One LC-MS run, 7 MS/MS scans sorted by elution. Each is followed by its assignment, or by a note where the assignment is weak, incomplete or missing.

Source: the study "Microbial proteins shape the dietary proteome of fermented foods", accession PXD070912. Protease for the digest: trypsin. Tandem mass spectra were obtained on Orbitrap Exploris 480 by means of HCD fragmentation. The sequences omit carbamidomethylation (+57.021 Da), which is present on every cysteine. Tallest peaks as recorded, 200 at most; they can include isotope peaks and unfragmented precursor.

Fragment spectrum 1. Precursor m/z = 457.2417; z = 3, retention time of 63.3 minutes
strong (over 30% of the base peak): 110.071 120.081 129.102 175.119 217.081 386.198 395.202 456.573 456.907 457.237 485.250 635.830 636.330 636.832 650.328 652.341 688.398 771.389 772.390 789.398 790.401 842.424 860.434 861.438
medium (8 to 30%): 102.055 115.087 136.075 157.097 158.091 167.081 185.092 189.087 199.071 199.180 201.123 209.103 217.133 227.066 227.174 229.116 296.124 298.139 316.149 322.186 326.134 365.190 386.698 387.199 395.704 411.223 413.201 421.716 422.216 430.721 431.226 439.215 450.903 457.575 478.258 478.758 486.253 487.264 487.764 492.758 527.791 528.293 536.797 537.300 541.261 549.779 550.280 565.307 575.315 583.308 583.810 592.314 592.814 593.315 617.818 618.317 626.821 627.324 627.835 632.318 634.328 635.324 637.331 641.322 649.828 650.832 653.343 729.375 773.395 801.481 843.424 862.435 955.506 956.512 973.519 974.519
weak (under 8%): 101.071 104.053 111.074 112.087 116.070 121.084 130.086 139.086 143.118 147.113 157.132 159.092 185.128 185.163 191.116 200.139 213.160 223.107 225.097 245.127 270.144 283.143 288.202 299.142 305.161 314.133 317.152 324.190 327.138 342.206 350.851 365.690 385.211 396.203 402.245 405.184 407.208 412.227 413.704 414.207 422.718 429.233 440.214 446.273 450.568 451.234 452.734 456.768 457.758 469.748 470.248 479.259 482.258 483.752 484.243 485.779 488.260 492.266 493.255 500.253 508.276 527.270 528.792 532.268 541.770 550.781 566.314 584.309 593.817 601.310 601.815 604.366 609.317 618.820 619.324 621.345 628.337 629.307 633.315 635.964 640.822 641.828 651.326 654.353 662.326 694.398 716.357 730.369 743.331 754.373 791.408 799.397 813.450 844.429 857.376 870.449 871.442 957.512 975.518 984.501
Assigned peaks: 175.119 y1, 842.424 y6, 421.716 y6 2+, 955.506 y7, 478.258 y7 2+, 527.791 y8 2+, 627.835 y10 2+, 316.149 b3, 158.091 y1-NH3, 413.201 y6-NH3 2+, 469.748 y7-NH3 2+, 298.139 b3-H2O, 112.087 imm R-NH3, 120.081 imm F, 136.075 imm Y, 121.084 imm F iso1, 299.142 b3-H2O iso1, 317.152 b3 iso1, 413.704 y6-NH3 2+ iso1, 414.207 y6-NH3 2+ iso2, 422.216 y6 2+ iso1, 422.718 y6 2+ iso2, 470.248 y7-NH3 2+ iso1, 478.758 y7 2+ iso1, 479.259 y7 2+ iso2, 528.293 y8 2+ iso1, 528.792 y8 2+ iso2, 628.337 y10 2+ iso1, 843.424 y6 iso1, 844.429 y6 iso2, 956.512 y7 iso1, 957.512 y7 iso2
Interpretation: DVTVLNDFKYR
Chance of being right: 45%

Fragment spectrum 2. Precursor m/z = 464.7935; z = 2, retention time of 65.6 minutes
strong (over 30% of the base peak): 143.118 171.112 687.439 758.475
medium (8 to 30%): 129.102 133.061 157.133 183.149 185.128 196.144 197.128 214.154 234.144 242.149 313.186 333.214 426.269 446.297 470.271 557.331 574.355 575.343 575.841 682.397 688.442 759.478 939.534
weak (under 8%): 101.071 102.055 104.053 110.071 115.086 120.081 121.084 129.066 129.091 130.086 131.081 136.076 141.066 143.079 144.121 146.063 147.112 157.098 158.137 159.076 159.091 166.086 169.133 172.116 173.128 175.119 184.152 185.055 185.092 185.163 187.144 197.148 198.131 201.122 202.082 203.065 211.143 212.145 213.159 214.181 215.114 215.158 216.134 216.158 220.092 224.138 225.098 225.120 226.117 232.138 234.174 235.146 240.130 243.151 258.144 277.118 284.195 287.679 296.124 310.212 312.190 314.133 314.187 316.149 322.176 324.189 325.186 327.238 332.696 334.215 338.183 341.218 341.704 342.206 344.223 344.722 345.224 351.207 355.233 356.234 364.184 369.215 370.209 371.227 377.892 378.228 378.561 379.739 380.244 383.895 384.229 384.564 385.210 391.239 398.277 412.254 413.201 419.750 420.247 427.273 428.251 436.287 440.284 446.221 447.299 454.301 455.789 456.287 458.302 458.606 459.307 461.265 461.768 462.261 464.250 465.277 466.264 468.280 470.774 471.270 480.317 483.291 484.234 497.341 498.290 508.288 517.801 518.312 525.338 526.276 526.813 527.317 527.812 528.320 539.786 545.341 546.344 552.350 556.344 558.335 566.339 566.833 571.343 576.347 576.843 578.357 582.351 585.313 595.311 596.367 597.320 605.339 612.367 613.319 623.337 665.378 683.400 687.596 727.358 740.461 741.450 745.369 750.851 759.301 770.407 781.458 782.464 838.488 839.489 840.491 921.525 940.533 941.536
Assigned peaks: 147.112 y1, 234.144 y2, 333.214 y3, 446.297 y4, 574.355 y5, 287.679 y5 2+, 687.439 y6, 344.223 y6 2+, 758.475 y7, 379.739 y7 2+, 436.287 y8 2+, 171.112 b2, 242.149 b3, 355.233 b4, 483.291 b5, 129.102 y1-H2O, 130.086 y1-NH3, 216.134 y2-H2O, 556.344 y5-H2O, 557.331 y5-NH3, 740.461 y7-H2O, 741.450 y7-NH3, 371.227 y7-NH3 2+, 224.138 b3-H2O, 143.118 a2, 214.154 a3, 327.238 a4, 455.789 parent-H2O 2+, 157.133 internal LA-CO, 185.128 internal LA, 185.163 internal LV-CO, 213.159 internal LV, 313.186 internal ALQ, 341.218 internal QLV, 426.269 internal LALQ, 428.251 internal QLVS, 454.301 internal LQLV, 101.071 imm Q, 144.121 a2 iso1, 158.137 internal LA-CO iso1, 172.116 b2 iso1, 215.158 a3 iso1, 235.146 y2 iso1, 243.151 b3 iso1, 314.187 internal ALQ iso1, 334.215 y3 iso1, 344.722 y6 2+ iso1, 356.234 b4 iso1, 380.244 y7 2+ iso1, 427.273 internal LALQ iso1, 447.299 y4 iso1, 456.287 parent-H2O 2+ iso1, 558.335 y5-NH3 iso1, 688.442 y6 iso1, 759.478 y7 iso1
Interpretation: GLALQLVSK
Chance of being right: 98%
Error: -3.1 ppm
Bond coverage: 8 of 8
Order not shown by the fragments: none
Probable second peptide in the scan: QIPLTGVHSIIGR, 3+, precursor 464.28. Ions: 175.119 y1, 232.138 y2, 345.224 y3, 545.341 y5, 682.397 y6, 838.488 y8, 939.534 y9

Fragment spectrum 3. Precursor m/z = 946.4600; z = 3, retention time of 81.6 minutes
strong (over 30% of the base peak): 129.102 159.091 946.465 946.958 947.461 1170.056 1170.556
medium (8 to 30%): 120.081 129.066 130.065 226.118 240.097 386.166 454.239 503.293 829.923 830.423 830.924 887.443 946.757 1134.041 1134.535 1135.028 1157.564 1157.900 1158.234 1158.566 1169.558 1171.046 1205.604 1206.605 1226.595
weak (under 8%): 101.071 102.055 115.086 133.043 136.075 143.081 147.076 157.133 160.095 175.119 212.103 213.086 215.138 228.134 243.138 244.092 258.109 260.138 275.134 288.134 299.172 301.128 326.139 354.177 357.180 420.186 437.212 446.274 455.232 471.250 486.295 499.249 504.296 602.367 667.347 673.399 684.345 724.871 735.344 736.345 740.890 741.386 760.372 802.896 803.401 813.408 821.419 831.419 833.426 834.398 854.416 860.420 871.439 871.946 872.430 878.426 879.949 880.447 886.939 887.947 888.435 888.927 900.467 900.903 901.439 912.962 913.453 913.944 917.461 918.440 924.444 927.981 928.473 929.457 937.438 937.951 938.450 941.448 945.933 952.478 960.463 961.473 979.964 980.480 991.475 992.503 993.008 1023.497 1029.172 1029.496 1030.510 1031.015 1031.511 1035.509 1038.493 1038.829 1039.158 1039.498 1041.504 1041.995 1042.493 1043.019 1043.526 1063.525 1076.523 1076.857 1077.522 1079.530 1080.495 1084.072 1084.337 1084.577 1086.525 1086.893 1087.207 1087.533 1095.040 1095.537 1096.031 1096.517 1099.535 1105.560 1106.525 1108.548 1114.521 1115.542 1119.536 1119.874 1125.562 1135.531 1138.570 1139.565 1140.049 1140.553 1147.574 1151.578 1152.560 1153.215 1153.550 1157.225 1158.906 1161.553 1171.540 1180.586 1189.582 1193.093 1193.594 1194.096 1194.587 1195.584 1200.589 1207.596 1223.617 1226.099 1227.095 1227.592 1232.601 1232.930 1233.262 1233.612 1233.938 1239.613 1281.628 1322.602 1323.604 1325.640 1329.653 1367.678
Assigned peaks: no ion series assigned
Interpretation: not identified

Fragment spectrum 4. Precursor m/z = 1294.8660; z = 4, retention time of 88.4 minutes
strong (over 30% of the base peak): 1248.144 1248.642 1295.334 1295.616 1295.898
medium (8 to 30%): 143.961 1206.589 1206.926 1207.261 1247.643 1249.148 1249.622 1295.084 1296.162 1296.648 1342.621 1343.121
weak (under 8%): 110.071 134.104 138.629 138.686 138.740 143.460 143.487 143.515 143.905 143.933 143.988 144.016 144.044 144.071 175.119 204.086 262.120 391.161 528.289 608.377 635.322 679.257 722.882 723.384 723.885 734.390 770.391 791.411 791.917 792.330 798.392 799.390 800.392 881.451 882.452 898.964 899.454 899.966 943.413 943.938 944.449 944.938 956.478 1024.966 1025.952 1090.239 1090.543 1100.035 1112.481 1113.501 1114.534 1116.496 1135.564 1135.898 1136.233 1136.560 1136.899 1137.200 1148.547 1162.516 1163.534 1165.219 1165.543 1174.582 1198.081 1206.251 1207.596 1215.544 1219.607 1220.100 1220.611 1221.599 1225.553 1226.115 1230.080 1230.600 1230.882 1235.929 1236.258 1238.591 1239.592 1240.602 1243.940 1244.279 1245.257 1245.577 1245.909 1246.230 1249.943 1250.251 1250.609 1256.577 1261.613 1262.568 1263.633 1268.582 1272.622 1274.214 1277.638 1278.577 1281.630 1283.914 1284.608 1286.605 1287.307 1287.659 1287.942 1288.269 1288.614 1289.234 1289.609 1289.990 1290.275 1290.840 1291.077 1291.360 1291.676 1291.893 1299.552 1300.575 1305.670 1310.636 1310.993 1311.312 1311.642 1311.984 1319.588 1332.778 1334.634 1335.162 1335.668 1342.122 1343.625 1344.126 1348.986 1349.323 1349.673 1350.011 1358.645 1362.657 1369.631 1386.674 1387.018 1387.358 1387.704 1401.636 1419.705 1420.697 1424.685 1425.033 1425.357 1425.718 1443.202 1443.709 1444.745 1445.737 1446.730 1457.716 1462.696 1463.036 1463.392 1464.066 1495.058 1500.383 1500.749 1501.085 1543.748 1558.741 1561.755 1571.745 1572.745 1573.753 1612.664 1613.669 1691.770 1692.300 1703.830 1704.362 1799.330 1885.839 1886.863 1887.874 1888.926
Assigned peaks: no ion series assigned
Interpretation: unassigned

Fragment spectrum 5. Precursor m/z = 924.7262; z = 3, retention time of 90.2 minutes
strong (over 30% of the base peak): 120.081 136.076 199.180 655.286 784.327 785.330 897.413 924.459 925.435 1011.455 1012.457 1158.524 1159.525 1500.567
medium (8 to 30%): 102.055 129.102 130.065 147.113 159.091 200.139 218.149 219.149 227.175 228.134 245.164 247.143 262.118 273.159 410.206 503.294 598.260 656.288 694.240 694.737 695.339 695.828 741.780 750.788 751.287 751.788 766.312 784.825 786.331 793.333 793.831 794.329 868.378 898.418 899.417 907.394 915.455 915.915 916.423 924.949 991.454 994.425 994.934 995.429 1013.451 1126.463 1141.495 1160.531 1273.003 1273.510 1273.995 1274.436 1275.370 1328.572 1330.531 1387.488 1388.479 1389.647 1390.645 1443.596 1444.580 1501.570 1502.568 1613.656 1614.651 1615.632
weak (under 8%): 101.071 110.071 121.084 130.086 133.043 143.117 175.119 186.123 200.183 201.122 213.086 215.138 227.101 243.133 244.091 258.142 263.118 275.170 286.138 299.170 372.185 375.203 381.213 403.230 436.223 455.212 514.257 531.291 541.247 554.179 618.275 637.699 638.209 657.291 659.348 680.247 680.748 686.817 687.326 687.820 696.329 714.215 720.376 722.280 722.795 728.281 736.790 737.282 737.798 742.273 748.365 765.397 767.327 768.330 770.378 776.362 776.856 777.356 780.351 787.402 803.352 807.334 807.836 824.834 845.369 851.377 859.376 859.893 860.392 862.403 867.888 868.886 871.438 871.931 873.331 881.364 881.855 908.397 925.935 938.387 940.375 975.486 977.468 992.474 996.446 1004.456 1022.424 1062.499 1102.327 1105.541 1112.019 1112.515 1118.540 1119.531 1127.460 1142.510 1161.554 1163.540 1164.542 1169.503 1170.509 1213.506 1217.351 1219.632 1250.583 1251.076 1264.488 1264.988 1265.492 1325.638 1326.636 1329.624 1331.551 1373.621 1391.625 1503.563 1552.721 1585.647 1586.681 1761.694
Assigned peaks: no ion series assigned
Interpretation: no confident match
Part of the spectrum fits: VFYLAGNPDIEYPETM(ox)QQQQQQK, 3+, precursor 924.44. Ions: 147.113 y1, 247.143 b2, 275.170 y2, 403.230 y3, 410.206 b3, 531.291 y4, 659.348 y5, 765.397 b7, 787.402 y6, 977.468 b9, 1062.499 y8, 1163.540 y9, 1389.647 y11

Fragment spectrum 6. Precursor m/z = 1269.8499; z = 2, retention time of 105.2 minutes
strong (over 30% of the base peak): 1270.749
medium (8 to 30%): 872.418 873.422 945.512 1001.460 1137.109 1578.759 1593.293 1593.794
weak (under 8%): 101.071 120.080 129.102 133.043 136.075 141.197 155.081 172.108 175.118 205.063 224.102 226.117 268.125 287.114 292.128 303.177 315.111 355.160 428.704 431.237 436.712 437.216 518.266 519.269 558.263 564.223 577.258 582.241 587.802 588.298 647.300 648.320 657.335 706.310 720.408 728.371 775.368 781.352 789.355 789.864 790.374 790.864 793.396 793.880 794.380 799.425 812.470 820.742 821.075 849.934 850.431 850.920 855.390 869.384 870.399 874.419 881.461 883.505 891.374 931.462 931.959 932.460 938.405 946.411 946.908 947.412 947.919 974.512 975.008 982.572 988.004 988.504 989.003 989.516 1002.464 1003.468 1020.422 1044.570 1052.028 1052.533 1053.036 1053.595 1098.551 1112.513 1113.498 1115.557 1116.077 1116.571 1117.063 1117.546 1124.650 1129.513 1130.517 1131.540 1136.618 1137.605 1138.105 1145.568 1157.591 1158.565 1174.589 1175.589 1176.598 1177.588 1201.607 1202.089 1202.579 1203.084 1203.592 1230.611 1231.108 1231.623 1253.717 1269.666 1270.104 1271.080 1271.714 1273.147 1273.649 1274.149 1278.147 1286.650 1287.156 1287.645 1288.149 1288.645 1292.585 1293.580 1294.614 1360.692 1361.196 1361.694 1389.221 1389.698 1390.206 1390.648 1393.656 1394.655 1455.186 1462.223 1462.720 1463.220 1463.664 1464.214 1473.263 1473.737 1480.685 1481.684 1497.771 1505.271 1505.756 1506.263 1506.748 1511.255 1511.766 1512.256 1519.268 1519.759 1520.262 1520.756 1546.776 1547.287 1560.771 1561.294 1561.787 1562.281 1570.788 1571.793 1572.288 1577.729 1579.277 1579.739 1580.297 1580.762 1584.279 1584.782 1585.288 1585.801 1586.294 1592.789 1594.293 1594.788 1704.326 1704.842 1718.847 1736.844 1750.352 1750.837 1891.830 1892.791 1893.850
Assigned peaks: no ion series assigned
Interpretation: no confident match

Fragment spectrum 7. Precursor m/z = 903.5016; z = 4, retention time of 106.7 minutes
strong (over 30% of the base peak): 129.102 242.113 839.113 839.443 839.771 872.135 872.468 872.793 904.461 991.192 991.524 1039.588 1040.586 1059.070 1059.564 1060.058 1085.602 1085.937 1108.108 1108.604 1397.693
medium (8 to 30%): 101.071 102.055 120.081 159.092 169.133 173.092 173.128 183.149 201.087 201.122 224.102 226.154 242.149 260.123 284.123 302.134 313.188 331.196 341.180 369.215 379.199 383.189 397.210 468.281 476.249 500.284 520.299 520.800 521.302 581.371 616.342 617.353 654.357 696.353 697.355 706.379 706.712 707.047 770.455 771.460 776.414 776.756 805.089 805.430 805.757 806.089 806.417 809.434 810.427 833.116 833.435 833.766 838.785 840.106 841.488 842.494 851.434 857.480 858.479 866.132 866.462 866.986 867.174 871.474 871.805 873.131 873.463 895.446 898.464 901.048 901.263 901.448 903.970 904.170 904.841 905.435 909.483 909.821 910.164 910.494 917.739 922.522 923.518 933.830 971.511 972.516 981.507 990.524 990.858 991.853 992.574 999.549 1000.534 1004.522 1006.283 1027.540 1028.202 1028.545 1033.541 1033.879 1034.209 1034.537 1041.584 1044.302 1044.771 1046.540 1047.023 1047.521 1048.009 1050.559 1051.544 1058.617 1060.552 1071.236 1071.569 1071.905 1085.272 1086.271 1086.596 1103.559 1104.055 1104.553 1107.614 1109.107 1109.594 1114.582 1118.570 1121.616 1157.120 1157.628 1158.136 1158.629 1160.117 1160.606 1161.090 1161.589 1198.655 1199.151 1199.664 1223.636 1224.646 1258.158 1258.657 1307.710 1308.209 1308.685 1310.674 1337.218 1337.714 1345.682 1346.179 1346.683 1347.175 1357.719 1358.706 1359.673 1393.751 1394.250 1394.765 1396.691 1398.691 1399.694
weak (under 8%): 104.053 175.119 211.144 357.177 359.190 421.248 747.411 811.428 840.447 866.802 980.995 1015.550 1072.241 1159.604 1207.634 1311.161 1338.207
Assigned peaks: no ion series assigned
Interpretation: unidentified